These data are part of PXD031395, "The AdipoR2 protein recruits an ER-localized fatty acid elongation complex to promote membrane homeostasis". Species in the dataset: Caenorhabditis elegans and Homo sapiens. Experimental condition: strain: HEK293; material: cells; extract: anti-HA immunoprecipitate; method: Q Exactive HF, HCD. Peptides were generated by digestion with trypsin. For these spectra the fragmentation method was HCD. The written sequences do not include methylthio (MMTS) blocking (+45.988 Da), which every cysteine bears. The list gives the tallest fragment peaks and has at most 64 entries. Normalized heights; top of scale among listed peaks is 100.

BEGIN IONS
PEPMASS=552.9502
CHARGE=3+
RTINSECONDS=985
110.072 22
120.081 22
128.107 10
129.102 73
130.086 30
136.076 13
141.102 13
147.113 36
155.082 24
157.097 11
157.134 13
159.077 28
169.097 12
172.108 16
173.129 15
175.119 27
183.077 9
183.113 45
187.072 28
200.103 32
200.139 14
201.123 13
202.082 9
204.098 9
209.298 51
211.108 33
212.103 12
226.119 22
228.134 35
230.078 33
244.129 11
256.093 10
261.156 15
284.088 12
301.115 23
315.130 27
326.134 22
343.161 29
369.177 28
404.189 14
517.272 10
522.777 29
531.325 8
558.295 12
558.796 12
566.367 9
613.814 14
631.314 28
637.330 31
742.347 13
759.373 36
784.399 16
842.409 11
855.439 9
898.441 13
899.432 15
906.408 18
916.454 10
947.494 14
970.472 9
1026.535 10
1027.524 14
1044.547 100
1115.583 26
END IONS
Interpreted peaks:
- 1044.547: y9
- 129.102: y1-H2O
- 147.113: y1
- 228.134: b2
- 211.108: b2-NH3
- 637.330: int(PKADN[Ammonia-loss]K)
- 130.086: y1-NH3
- 522.777: y9^2+
- 343.161: b3
- 315.130: int(DAQ)
- 1115.583: y10
- 301.115: int(NDA)
- 120.081: F immonium
- 326.134: b3-NH3
- 261.156: y2
- 200.139: a2
- 613.814: y11-NH3^2+
- 947.494: y8
- 1027.524: y9-NH3
- 558.796: y10^2+ isotope
- 284.088: int(ADN[Ammonia-loss])
- 558.295: y10^2+
- 244.129: y2-NH3
- 1026.535: y9-H2O
Top hit: LNDAQAPKADN[Ammonia-loss]KFNK [0.55]; alternatively LNDAQAPKADNKFN[Ammonia-loss]K [0.10]
The site of the modification is ambiguous.